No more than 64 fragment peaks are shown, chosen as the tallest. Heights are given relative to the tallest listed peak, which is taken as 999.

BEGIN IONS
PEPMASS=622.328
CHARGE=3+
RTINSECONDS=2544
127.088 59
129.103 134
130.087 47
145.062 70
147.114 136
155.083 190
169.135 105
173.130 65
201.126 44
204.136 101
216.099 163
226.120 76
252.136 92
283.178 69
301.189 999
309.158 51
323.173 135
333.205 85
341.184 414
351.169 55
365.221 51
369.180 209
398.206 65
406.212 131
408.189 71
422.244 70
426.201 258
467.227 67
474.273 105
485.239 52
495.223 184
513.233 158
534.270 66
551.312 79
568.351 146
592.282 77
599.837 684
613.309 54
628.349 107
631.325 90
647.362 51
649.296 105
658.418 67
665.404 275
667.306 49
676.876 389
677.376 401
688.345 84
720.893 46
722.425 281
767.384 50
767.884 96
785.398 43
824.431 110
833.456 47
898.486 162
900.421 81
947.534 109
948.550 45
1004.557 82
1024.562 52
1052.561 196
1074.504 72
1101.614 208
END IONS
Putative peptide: [Gln->pyro-Glu]-QGSLGSPGPPGPQGPPGLPGK
Assignment confidence: confident
Modifications: cyclisation to pyroglutamate on the N-terminus; Molecular formula: C83H129N23O26; Explained intensity: 81%; Bond coverage: 14 of 20; Protein match: Acetylcholinesterase collagenic tail peptide (COLQ, Q9Y215); Observed mass: 1863.962 Da; Residues whose order the peaks leave open: Q1-L4, P12-Q13, P16-L18
Interpreted peaks: 127.088: internal PG-CO, 129.103: y1-H2O, 130.087: y1-NH3, 145.062: internal GS, 147.114: y1, 155.083: internal PG, 173.130: internal SL-CO, 201.126: internal SL, 204.136: y2, 226.120: internal PQ, 252.136: internal PGP, 283.178: y3-H2O, 301.189: y3, 309.158: internal GPPG, 333.205: y7^2, 341.184: a4, 351.169: b4-H2O, 365.221: internal PPGL, 369.180: b4, 398.206: a5, 406.212: internal PGPPG, 408.189: b5-H2O, 422.244: internal PGLPG, 426.201: b5, 474.273: y10^2, 485.239: a6, 495.223: b6-H2O, 513.233: b6, 534.270: internal PPGPQG, 551.312: y12^2, 568.351: y6, 592.282: b7-H2O, 599.837: y13^2, 628.349: y14^2, 649.296: b8-H2O, 665.404: y7, 667.306: b8, 676.876: y15^2, 677.376: y15^2 13C, 722.425: y8, 833.456: y9-NH3, 900.421: b11-H2O, 947.534: y10, 1004.557: y11, 1101.614: y12

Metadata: The sample material stems from Homo sapiens. Method used for fragmentation: HCD.